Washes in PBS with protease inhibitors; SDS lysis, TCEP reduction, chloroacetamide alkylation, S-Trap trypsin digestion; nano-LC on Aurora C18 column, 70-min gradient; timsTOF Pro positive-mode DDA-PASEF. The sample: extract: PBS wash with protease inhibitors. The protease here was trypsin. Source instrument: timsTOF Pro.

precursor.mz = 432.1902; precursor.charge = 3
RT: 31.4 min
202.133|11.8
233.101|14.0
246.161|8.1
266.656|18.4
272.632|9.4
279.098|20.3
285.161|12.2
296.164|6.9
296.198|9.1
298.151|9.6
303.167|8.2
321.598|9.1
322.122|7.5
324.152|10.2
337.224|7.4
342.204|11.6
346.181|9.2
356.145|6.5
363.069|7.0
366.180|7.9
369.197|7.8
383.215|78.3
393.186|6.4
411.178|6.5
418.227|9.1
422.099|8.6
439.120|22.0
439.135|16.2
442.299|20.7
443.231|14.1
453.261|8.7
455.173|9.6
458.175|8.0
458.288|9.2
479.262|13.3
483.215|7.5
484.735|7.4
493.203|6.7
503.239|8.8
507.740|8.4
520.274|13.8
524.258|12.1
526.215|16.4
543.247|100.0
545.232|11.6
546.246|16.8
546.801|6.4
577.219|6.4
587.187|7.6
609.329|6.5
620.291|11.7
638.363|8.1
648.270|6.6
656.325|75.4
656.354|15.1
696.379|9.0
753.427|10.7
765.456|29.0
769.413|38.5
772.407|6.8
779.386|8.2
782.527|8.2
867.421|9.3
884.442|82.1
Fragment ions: 383.215 = y3 | 543.247 = y4 | 656.325 = y5 | 769.413 = y6 | 884.442 = y7 | 524.258 = y8++ | 526.215 = y4-NH3 | 867.421 = y7-NH3 | 279.098 = int. YD | 342.204 = int. DLL | 411.178 = int. LC(+57.02)H
Assignment: SC(+57.02)YDLLC(+57.02)HAR
Confidence in the match: 0.99
Modified residues: carbamidomethylation on C2 and carbamidomethylation on C7
Molecular formula: C53H83N17O17S2
Share of listed intensity explained: 45%
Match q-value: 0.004
Order not shown by the fragments: S1-C2, H8-R10